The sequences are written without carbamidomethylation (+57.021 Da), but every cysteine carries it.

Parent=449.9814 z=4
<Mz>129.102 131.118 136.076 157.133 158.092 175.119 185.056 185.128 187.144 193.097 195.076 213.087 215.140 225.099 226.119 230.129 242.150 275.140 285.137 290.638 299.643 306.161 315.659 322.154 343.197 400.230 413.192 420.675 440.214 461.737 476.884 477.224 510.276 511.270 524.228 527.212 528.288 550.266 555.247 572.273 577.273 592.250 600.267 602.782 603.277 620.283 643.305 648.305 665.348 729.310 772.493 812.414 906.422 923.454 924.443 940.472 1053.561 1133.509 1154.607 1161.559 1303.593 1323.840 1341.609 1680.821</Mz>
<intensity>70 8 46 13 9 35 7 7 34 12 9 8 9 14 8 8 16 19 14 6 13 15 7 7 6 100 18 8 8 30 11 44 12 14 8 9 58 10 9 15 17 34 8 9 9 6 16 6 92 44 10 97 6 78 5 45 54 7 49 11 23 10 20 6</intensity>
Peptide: VKDDNATIQFHQPQR [secure]
Mods: none
Matched intensity: 57%
Annotated peaks: 175.12 y1, 400.23 y3, 528.29 y4, 665.35 y5, 812.41 y6, 940.47 y7, 1053.56 y8, 1154.61 y9, 343.20 b3, 572.27 b5, 643.31 b6, 322.15 b6 2+, 158.09 y1-NH3, 510.28 y4-H2O, 511.27 y4-NH3, 923.45 y7-NH3, 1680.82 y14-NH3, 440.21 b4-H2O, 555.25 b5-NH3, 187.14 TI-CO internal, 215.14 TI internal, 226.12 QP internal, 242.15 IQ internal, 285.14 FH internal, 413.19 QFH internal

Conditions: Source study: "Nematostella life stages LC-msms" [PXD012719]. The origin of the sample is Nematostella vectensis. Digestion: trypsin. Recorded on Q Exactive. Charge deconvolution was applied to those fragments whose charge was readable.